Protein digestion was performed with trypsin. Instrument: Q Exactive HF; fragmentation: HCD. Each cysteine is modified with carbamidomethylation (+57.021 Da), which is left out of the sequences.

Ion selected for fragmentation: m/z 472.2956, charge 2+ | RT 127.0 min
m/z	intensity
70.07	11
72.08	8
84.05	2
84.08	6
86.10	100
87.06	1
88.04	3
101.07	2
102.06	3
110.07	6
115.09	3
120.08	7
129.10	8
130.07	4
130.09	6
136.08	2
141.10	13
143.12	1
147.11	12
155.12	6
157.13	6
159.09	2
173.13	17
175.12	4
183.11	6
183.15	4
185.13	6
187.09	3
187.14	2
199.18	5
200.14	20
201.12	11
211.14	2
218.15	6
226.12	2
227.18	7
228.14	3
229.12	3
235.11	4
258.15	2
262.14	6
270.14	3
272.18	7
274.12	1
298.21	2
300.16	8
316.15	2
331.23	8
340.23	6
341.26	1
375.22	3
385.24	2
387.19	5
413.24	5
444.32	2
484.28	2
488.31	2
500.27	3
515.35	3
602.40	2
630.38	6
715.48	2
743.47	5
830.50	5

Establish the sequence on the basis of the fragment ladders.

The precursor is at m/z 472.2956, its charge is 2+, and its neutral mass is 942.577 Da.

y ladder as read from the C-terminus, with water plus a proton (19.018) as the base:
y1 147.11: +128.09 = K
y2 218.15: +71.04 = A
y3 331.23: +113.08 = L/I
y4 444.32: +113.09 = L/I
y5 515.35: +71.03 = A
y6 630.38: +115.03 = D
y7 743.47: +113.09 = L/I
y8 830.50: +87.03 = S
Mass difference, last y ion to MH+: 113.08 = L/I

b ladder as read from the N-terminus, with a proton (1.007) as the base:
b2 201.12: +200.11 = a gap (could be L/I + S, or T + V, in either order)
b ion 500.27: +299.15 = a gap (could be L/I + W, in either order)

The sequence assigned to this spectrum is LSLDAILAK, and its computed mass is 942.575 Da. The steps do not tell L from I, so the letters chosen there are not shown by the ladders.

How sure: 0.99
Peak labels: 147.11 -> y1+ | 218.15 -> y2+ | 331.23 -> y3+ | 444.32 -> y4+ | 515.35 -> y5+ | 630.38 -> y6+ | 743.47 -> y7+ | 830.50 -> y8+ | 201.12 -> b2+ | 500.27 -> b5+ | 129.10 -> y1-H2O+ | 130.09 -> y1-NH3+ | 200.14 -> y2-H2O+ | 183.11 -> b2-H2O+ | 173.13 -> a2+ | 157.13 -> AI-CO internal | 185.13 -> AI internal | 199.18 -> IL-CO internal | 227.18 -> IL internal | 229.12 -> LD internal | 298.21 -> AIL internal | 300.16 -> LDA internal | 387.19 -> SLDA internal | 413.24 -> LDAI internal | 84.08 -> imm(K-NH3) | 86.10 -> imm(L/I) | 88.04 -> imm(D)